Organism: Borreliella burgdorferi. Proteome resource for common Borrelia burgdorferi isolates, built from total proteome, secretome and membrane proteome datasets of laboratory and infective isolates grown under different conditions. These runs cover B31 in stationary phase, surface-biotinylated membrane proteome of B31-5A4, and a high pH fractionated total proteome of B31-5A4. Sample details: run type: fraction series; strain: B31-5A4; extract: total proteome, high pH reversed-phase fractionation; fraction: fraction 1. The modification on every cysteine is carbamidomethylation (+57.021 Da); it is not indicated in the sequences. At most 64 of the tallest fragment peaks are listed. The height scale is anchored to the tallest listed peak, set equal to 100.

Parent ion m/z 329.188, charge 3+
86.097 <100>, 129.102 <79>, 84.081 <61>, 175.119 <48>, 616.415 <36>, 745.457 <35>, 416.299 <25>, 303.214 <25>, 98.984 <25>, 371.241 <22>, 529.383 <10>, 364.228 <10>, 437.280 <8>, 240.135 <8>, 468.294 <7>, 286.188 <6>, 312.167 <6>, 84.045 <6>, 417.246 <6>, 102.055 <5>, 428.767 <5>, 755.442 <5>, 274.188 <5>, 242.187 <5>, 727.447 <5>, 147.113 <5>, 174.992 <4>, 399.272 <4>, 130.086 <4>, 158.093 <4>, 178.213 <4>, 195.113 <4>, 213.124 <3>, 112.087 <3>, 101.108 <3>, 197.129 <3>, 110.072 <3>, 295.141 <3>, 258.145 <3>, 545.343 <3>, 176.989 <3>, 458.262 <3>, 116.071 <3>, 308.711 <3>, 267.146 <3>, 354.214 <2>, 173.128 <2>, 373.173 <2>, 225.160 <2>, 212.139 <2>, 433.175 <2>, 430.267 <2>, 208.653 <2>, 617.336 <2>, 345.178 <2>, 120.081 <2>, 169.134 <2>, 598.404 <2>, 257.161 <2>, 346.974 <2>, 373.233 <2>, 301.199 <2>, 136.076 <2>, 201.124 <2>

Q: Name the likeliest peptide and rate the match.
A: LKM[Oxidation]EPPVR [very strong]

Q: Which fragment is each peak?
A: 84.045 is imm E-18; 84.081 is imm K-17; 86.097 is imm L/I; 101.108 is imm K; 102.055 is imm E; 112.087 is imm R-17; 158.093 is y1-17; 175.119 is y1; 195.113 is b3^2+; 225.160 is b2-17; 242.187 is b2; 257.161 is y2-17; 274.188 is y2; 354.214 is y3-17; 371.241 is y3; 468.294 is y4